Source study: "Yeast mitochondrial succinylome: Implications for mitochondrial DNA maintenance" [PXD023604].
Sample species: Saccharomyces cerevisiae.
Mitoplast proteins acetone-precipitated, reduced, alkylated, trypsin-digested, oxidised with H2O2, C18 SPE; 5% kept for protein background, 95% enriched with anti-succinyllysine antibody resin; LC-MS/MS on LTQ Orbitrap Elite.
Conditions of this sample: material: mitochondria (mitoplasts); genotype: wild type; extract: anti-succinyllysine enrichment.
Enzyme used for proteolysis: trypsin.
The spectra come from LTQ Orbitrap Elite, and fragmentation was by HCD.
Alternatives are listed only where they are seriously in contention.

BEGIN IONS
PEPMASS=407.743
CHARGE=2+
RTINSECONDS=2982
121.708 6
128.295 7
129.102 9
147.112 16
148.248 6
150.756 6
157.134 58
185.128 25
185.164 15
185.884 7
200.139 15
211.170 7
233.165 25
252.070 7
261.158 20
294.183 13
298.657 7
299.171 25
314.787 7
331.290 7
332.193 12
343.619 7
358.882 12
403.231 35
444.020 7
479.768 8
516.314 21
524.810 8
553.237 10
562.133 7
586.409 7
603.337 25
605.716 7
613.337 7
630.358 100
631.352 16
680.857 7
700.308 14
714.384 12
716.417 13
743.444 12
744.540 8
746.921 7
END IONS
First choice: ALNIAANK - 99%
Chemical formula: C35H63N11O11
Explained intensity: 52%
Bond coverage: 7 of 7
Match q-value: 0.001
Protein match: Serine hydroxymethyltransferase, mitochondrial (SHM1, P37292)
Observed mass: 813.471 Da
Cleavage: one end was not made by the enzyme
Assignments:
mz,ion
147.112,y1
261.158,y2
332.193,y3
403.231,y4
516.314,y5
630.358,y6
743.444,y7
185.128,b2
299.171,b3
129.102,y1-H2O
613.337,y6-NH3
157.134,a2